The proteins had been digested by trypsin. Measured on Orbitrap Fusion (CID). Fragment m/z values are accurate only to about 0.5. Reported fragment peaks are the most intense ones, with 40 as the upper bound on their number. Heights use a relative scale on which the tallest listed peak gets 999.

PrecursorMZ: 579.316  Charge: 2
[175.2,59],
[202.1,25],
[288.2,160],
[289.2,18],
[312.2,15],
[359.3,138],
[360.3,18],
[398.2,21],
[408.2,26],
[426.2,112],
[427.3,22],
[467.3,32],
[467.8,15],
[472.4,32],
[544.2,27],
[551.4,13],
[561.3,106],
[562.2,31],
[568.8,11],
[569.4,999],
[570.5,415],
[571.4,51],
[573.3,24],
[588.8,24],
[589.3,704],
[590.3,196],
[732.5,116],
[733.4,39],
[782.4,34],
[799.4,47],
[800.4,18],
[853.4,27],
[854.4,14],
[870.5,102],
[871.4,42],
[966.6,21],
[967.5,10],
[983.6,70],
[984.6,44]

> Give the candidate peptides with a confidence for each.
[-17.0265]-QLSNYPLALR
Estimated confidence: 0.99

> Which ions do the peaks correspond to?
569.4: y_5
589.3: b_5
590.3: b_5 isotope
288.2: y_2
359.3: y_3
732.5: y_6
426.2: b_4
561.3: a_5
870.5: b_8
983.6: b_9
175.2: y_1
799.4: b_7
984.6: b_9 isotope
871.4: b_8 isotope
733.4: y_6 isotope
782.4: b_7-NH3
472.4: y_4
467.3: y_8²⁺
853.4: b_8-NH3
408.2: b_4-H2O
427.3: b_4 isotope
398.2: a_4
966.6: b_9-NH3
800.4: b_7 isotope
360.3: y_3 isotope
312.2: b_3
854.4: b_8-NH3 isotope
967.5: b_9-NH3 isotope